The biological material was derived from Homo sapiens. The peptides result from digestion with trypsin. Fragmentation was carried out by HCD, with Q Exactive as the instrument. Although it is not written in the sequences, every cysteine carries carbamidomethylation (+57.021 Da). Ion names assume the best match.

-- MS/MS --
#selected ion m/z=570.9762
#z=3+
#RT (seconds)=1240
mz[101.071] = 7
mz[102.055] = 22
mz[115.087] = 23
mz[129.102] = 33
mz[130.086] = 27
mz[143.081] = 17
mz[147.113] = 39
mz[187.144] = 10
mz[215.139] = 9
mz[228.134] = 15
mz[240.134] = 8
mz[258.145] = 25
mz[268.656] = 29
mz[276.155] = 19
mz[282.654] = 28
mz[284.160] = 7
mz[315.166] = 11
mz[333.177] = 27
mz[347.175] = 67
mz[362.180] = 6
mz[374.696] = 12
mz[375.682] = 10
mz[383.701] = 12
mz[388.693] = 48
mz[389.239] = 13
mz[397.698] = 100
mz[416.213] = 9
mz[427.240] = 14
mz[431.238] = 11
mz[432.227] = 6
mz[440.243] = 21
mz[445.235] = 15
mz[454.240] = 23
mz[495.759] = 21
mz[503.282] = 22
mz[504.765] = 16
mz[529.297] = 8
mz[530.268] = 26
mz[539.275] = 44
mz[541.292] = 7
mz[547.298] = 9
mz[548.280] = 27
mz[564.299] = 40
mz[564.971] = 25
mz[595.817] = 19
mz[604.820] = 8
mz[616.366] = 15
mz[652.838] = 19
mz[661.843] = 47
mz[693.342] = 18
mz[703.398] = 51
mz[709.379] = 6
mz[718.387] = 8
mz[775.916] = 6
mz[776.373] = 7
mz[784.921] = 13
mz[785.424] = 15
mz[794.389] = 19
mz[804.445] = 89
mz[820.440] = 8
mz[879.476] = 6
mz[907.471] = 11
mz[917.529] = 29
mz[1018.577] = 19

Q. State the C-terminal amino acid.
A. K = lysine.

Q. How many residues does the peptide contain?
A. The peptide is 15 residues long.

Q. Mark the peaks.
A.
* 147.113 = y1 +K
* 276.155 = y2 +E
* 389.239 = y3 +L
* 503.282 = y4 +N
* 616.366 = y5 +L
* 703.398 = y6 +S
* 804.445 = y7 +T
* 917.529 = y8 +L
* 1018.577 = y9 +T
* 784.921 = y13(2+)
* 820.440 = y14(2+) +A
* 547.298 = y14(3+)
* 143.081 = b2 +AA
* 427.240 = b4 +QR
* 564.299 = b5 +H
* 282.654 = b5(2+)
* 693.342 = b6 +E
* 347.175 = b6(2+)
* 794.389 = b7 +T
* 397.698 = b7(2+)
* 907.471 = b8 +L
* 454.240 = b8(2+)
* 504.765 = b9(2+) +T
* 548.280 = b10(2+) +S
* 604.820 = b11(2+) +L
* 661.843 = b12(2+) +N
* 718.387 = b13(2+) +L
* 129.102 = y1-H2O
* 130.086 = y1-NH3
* 258.145 = y2-H2O
* 775.916 = y13-H2O(2+)
* 776.373 = b7-H2O
* 388.693 = b7-H2O(2+)
* 445.235 = b8-H2O(2+)
* 495.759 = b9-H2O(2+)
* 539.275 = b10-H2O(2+)
* 595.817 = b11-H2O(2+)
* 652.838 = b12-H2O(2+)
* 709.379 = b13-H2O(2+)
* 115.087 = a2
* 879.476 = a8
* 564.971 = p-H2O(3+)
* 187.144 = TL-CO internal
* 215.139 = TL internal
* 228.134 = LN internal
* 315.166 = SLN internal
* 416.213 = TSLN internal
* 101.071 = Q immonium
* 102.055 = E immonium
* 785.424 = y13(2+) isotope

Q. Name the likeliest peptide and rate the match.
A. AAQRHETLTSLNLEK
Est. probability: 0.99